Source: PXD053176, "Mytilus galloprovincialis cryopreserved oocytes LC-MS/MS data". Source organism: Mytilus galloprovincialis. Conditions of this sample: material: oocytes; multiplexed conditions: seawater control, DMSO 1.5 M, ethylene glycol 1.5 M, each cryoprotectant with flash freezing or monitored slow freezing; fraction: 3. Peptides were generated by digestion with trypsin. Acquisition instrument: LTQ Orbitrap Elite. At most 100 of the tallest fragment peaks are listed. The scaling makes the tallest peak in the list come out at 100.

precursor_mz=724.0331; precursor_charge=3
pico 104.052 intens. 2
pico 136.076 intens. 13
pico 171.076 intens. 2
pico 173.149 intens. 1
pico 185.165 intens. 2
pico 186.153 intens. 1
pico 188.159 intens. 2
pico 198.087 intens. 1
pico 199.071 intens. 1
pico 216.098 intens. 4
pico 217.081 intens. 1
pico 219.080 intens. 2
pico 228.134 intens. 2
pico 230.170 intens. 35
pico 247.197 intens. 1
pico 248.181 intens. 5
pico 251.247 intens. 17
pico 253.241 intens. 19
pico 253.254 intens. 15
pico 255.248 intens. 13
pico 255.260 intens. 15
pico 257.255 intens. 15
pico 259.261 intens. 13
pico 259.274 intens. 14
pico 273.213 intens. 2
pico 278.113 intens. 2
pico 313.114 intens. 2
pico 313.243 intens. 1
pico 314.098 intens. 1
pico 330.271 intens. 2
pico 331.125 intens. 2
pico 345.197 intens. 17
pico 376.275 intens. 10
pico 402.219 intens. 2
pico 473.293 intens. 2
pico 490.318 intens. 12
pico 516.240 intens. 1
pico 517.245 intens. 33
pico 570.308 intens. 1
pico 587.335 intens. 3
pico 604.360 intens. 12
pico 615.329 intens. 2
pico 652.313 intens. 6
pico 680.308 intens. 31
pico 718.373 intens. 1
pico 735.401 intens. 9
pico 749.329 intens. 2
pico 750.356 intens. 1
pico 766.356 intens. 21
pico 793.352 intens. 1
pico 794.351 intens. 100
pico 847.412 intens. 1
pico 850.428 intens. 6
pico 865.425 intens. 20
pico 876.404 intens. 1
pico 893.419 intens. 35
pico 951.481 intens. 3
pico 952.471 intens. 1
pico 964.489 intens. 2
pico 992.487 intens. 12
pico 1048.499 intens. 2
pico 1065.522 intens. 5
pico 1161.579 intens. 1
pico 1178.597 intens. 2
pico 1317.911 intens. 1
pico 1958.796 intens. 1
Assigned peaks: 376.28 [y1], 490.32 [y2], 604.36 [y3], 735.40 [y4], 850.43 [y5], 951.48 [y6], 1065.52 [y7], 1178.60 [y8], 345.20 [b1], 402.22 [b2], 517.25 [b3], 680.31 [b4], 794.35 [b5], 893.42 [b6], 992.49 [b7], 473.29 [y2-NH3], 587.34 [y3-NH3], 718.37 [y4-NH3], 1048.50 [y7-NH3], 1161.58 [y8-NH3], 652.31 [a4], 766.36 [a5], 865.43 [a6], 964.49 [a7], 198.09 [int(NT-H2O)], 199.07 [int(TD-H2O)], 216.10 [int(NT)], 217.08 [int(TD)], 228.13 [int(IN)], 278.11 [int(YN)], 313.11 [int(NTD-H2O)], 331.13 [int(NTD)], 104.05 [imm M], 136.08 [imm Y], 230.17 [cleaved tag]
Proposed peptides:
  [+229.1629]-N[+0.9840]GDYNVVINTDMNNK[+229.1629] (confidence 99%)
Modified residues: a TMT 6/10/11-plex tag on the N-terminus, deamidation on N1 and a TMT 6/10/11-plex tag on K15
Elemental formula: C86[13C]8H150N22[15N]2O32S
Error: -0.1 ppm
Matched intensity: 72%
Backbone bonds with an ion: 14 of 14
Source protein: Vitellogenin domain-containing protein (MGAL_10B076141, A0A8B6HLJ4)
Location: 1299-1313
Measured neutral mass: 2169.077 Da
Order not shown by the fragments: none